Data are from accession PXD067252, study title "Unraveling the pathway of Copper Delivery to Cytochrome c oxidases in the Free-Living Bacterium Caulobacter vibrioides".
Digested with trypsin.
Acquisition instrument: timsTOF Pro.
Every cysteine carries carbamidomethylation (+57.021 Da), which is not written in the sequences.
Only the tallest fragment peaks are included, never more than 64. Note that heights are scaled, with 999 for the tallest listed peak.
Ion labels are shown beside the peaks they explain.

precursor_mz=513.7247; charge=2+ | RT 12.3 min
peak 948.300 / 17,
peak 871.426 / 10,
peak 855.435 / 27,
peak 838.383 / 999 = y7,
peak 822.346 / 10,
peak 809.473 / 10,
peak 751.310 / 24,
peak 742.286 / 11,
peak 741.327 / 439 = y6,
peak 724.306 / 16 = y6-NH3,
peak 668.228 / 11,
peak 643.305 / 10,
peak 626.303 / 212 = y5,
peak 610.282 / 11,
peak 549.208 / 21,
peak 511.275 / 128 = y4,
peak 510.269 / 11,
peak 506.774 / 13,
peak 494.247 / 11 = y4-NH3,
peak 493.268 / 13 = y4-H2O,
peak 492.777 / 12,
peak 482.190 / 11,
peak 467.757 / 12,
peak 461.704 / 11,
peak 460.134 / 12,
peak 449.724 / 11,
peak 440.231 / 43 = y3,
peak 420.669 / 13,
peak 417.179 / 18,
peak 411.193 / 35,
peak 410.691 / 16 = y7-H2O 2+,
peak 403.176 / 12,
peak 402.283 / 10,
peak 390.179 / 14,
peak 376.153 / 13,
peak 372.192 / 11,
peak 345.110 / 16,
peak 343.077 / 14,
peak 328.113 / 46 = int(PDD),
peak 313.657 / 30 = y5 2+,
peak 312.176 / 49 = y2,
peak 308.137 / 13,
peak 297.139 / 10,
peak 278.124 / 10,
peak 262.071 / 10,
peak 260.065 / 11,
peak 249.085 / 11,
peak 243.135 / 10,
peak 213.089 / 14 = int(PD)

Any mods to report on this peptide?
Nope.

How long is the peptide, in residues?
The peptide has 9 residues.

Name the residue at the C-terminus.
Arginine, written R.

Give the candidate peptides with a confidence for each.
GMPDDAQHR
Probability: 99%